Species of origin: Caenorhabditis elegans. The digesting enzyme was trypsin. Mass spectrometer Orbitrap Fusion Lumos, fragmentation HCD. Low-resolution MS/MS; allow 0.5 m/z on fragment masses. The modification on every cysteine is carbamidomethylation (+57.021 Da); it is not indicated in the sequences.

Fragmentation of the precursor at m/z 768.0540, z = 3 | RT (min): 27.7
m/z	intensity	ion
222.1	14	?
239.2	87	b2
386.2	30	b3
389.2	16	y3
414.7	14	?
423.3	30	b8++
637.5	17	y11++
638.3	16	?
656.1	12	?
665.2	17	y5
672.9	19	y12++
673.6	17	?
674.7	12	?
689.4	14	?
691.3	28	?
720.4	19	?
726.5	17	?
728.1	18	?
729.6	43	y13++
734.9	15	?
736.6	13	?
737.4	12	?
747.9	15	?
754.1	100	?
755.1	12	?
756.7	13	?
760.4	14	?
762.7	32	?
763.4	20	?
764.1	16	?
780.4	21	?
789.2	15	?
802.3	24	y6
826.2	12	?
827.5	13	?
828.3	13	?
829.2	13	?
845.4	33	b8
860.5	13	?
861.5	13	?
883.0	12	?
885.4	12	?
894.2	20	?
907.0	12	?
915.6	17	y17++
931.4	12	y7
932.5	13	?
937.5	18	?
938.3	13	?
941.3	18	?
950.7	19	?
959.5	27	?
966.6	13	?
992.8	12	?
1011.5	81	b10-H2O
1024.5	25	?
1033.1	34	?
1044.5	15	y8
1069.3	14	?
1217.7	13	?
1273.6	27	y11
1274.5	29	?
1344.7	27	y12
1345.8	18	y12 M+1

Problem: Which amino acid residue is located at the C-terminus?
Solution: Lysine [K].

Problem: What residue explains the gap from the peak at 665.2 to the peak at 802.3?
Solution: The interval measures 137.1 and matches histidine (H), residue mass 137.1.

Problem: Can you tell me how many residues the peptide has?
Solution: A total of 21 residues.

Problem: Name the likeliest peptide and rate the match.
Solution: THFSGSGK[Carbamyl]LAGGDIEHYLLEK, high

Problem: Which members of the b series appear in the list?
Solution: b2, b3 and b8.

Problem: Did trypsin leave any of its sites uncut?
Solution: Count: 0.